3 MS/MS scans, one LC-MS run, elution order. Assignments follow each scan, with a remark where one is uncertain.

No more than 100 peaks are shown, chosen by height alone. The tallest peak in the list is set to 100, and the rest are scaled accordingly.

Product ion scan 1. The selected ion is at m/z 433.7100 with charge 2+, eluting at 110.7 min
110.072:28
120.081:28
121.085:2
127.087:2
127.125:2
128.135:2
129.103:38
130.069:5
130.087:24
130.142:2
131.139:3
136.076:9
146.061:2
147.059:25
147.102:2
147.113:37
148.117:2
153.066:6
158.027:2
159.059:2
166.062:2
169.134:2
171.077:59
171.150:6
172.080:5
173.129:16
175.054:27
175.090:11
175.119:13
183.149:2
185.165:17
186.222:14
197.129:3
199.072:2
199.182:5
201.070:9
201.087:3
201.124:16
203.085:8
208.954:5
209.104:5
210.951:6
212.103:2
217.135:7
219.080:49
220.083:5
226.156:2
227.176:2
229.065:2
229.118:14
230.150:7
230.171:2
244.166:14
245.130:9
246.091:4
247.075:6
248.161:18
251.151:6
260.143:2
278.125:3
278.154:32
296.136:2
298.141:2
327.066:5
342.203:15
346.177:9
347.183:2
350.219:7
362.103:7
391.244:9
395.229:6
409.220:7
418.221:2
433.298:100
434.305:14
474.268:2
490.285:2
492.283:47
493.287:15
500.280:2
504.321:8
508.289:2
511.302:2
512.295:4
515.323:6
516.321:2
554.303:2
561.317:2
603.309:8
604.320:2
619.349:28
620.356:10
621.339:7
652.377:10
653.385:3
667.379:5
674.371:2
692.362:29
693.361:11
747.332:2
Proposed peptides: {"[+43.0058]-MAEPFTK": "firm, 99%"}
Mass error: +5.8 ppm
Species: Homo sapiens
Peaks accounted for: {"147.113": "y1", "248.161": "y2", "395.229": "y3", "492.283": "y4", "692.362": "y6", "175.054": "b1", "246.091": "b2", "129.103": "y1-H2O", "130.087": "y1-NH3", "230.150": "y2-H2O", "474.268": "y4-H2O", "603.309": "y5-H2O", "147.059": "a1", "298.141": "int. AEP", "346.177": "int. PFT", "120.081": "immonium F", "121.085": "immonium F isotope", "148.117": "y1 isotope", "347.183": "int. PFT isotope", "493.287": "y4 isotope", "693.361": "y6 isotope"}

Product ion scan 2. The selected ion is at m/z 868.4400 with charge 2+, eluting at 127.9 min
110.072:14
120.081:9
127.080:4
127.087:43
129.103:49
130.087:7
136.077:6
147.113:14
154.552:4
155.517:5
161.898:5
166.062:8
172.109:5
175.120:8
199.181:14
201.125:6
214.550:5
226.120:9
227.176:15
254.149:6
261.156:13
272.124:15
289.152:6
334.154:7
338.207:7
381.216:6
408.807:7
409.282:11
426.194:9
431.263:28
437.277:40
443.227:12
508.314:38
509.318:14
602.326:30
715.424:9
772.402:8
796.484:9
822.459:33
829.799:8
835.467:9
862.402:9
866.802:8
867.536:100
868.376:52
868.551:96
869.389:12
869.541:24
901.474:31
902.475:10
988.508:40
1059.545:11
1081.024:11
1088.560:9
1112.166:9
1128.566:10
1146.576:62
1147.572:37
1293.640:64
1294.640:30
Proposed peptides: {"DGVK[+43.0058]FSASGELGNGNIK": "tentative, 55%", "[+43.0058]-DGVKFSASGELGNGNIK": "tentative, 45%"}
Species: Homo sapiens
Peaks accounted for (best match): {"147.113": "y1", "431.263": "y4", "602.326": "y6", "901.474": "y9", "988.508": "y10", "1059.545": "y11", "1146.576": "y12", "1293.640": "y13", "272.124": "b3", "443.227": "b4", "129.103": "y1-H2O", "130.087": "y1-NH3", "1128.566": "y12-H2O", "426.194": "b4-NH3", "120.081": "immonium F", "902.475": "y9 isotope", "1147.572": "y12 isotope", "1294.640": "y13 isotope"}

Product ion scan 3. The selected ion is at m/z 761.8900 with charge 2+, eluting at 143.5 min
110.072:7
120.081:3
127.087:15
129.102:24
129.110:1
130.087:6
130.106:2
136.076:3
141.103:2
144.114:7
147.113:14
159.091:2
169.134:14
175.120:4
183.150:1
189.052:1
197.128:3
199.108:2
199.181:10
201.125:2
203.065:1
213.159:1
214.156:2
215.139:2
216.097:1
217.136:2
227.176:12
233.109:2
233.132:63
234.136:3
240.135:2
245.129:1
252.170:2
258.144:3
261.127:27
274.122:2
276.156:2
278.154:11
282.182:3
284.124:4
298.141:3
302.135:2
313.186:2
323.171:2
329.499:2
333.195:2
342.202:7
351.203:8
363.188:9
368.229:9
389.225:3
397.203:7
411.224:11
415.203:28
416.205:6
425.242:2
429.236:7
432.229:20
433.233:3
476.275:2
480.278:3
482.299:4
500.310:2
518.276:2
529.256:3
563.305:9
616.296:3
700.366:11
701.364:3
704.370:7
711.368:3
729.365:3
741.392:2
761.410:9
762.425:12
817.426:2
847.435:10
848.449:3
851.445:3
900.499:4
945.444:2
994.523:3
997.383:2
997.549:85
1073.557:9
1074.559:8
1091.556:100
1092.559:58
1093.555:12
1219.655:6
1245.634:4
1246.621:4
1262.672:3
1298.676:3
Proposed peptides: {"[+43.0058]-M[+15.9949]IKPFFHSLSEK": "good, 95%"}
Mass error: +0.3 ppm
Species: Homo sapiens
Peaks accounted for: {"147.113": "y1", "276.156": "y2", "363.188": "y3", "476.275": "y4", "563.305": "y5", "700.366": "y6", "847.435": "y7", "1091.556": "y9", "1219.655": "y10", "432.229": "b3", "129.102": "y1-H2O", "130.087": "y1-NH3", "258.144": "y2-H2O", "240.135": "b2-CH4SO", "368.229": "b3-CH4SO", "415.203": "b3-NH3", "529.256": "int. PFFH", "110.072": "immonium H", "120.081": "immonium F", "130.106": "y1-H2O isotope", "416.205": "b3-NH3 isotope", "433.233": "b3 isotope", "701.364": "y6 isotope", "1092.559": "y9 isotope", "1093.555": "y9 2nd isotope"}

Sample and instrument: Sample from Homo sapiens. The sample: strain: HEK293T; material: cells; method: Q Exactive, data-dependent MS/MS. Protein digestion was performed with trypsin. The peptide ions were fragmented by HCD.